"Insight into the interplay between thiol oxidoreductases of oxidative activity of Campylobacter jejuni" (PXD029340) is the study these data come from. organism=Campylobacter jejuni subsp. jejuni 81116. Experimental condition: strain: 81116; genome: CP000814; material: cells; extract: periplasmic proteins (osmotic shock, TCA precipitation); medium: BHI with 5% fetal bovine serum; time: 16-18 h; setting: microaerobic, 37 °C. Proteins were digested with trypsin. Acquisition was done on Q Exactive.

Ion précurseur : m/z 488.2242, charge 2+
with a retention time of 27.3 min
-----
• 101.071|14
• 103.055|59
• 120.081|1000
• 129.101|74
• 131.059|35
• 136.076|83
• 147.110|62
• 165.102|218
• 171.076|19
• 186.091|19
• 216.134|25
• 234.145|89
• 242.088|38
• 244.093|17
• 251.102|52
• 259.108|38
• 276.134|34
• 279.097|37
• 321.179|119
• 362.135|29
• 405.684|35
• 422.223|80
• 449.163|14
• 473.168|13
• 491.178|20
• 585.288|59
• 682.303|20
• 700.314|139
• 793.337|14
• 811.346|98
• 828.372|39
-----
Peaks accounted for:
m/z 234.145: y2+ +SK
m/z 321.179: y3+ +S
m/z 422.223: y4+ +T
m/z 585.288: y5+ +Y
m/z 700.314: y6+ +D
m/z 828.372: y7+ +Q
m/z 276.134: b2+ +FQ
m/z 129.101: y1-H2O+
m/z 216.134: y2-H2O+
m/z 682.303: y6-H2O+
m/z 811.346: y7-NH3+
m/z 405.684: y7-H2O++
m/z 259.108: b2-NH3+
m/z 244.093: internal QD
m/z 251.102: internal DY-CO
m/z 279.097: internal DY
m/z 101.071: Q immonium
m/z 120.081: F immonium
m/z 136.076: Y immonium
Call: FQDYTSSK
Est. probability: 99%
Modified residues: none | Calculated monoisotopic mass: 974.4345 Da | Share of listed intensity explained: 79% | Organism: Campylobacter jejuni | Order not fixed by the main ion series: S7-K8